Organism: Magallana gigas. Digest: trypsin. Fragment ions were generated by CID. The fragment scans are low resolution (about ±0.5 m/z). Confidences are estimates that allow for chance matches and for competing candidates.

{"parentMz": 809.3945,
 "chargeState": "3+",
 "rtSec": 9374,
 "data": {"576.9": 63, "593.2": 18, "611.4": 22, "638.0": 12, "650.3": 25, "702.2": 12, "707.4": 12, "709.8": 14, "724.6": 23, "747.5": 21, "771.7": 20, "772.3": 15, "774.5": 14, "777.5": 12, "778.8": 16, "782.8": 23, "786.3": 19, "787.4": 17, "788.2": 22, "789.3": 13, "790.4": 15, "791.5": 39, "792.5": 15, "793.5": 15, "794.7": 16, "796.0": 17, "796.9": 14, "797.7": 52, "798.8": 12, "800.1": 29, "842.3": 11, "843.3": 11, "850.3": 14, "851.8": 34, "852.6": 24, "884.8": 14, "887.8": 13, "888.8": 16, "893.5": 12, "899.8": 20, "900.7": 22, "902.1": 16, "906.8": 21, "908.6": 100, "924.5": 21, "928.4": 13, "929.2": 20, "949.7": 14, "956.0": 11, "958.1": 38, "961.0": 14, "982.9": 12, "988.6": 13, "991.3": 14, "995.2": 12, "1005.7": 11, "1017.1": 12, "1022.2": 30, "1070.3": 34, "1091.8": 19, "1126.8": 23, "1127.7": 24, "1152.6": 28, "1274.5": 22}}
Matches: {"ATPIEVLC[Carbamidomethyl]ENFPEEFAQYLR": "99%"}
Mods: carbamidomethylation on C8; Elemental formula: C110H164N26O34S; Theoretical neutral mass: 2425.1624 Da; Mass error: -0.3 ppm; Share of listed intensity explained: 42%; Cleavages seen: 10 of 19; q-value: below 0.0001; Measured neutral mass: 2425.162 Da; Order taken from the database: A1-E5, C8-E9, N10-F11, P12-E14, F15-A16
Matched peaks: y9++ = 576.9, b6 = 611.4, b11++ = 638.0, y5 or y10++ = 650.3, y11++ = 707.4, b7 = 724.6, y6 = 797.7, y6 isotope = 798.8, y13++ = 851.8, y14++ = 908.6, b16++ = 924.5, y15++ = 958.1, b17++ = 988.6, b18++ = 1070.3, b19++ = 1126.8, y18++ or b10 = 1127.7, y9 = 1152.6, b11 = 1274.5